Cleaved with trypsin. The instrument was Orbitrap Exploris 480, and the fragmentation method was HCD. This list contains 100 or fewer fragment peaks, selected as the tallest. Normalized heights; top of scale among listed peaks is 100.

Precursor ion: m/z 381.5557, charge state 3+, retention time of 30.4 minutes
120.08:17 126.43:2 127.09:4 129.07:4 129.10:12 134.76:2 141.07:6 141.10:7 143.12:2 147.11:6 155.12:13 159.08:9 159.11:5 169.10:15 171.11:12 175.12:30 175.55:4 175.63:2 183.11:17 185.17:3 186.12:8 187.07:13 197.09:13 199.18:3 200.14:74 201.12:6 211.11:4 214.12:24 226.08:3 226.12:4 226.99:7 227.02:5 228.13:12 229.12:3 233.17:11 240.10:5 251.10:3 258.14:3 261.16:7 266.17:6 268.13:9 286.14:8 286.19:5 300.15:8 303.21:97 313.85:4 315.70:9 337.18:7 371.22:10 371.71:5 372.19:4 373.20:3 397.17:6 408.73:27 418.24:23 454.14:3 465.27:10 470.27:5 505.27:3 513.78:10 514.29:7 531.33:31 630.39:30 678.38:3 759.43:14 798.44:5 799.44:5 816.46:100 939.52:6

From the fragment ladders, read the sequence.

Precursor neutral mass is 1141.645 Da (m/z 381.5557, charge state 3+).

y ladder from the C-terminus, baseline water + proton = 19.018:
y1 175.12: +156.10 = R
y2 303.21: +128.09 = K
y3 418.24: +115.03 = D
y4 531.33: +113.09 = L/I
y5 630.39: +99.06 = V
y6 759.43: +129.04 = E
y7 816.46: +57.03 = G
End of the y ladder to MH+: 326.19 = unidentified residues

From these steps alone: [326.19]GEVLDKR. L = Leu or Ile.

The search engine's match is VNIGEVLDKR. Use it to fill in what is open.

- VNI: calculated 326.195, observed 326.19
Calculated mass 1141.646 Da; observed 1141.645 Da.

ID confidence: very strong, 99%
Fragment assignments: internal-IG-CO at 143.12; internal-GE-CO at 159.08; internal-IG at 171.11; y1 at 175.12; a2 at 186.12; internal-GE at 187.07; b2-NH3 at 197.09; internal-NI-CO at 200.14; internal-EV-CO at 201.12; internal-EV-H2O at 211.11; b2 at 214.12; internal-NI at 228.13; internal-EV at 229.12; y4++ at 266.17; internal-GEV-H2O at 268.13; internal-GEV at 286.14; y2-NH3 at 286.19; internal-IGE at 300.15; y2 at 303.21; y5++ at 315.70; y6-H2O++ at 371.22; y7++ at 408.73; y3 at 418.24; y8++ at 465.27; y9-NH3++ at 513.78; y4 at 531.33; y5 at 630.39; y6 at 759.43; y7-H2O at 798.44; y7-NH3 at 799.44; y7 at 816.46